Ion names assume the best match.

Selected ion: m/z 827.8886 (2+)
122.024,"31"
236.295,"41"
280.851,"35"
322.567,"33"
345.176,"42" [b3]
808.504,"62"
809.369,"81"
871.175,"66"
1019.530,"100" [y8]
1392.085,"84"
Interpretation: SKEMC(cam)PYQTLNQR
Estimated probability: 0.60
Alternatives: none in contention
Precursor neutral mass: 1653.763 Da

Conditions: The sample was prepared from Salmonella enterica subsp. enterica serovar Typhimurium str. 14028S. Experimental condition: strain: 14028s (NCTC 12023); genotype: wild type; material: whole cell lysate; treatment: growth temperature 20 °C; medium: LB medium. The sample was digested using trypsin. Instrument used: Q Exactive.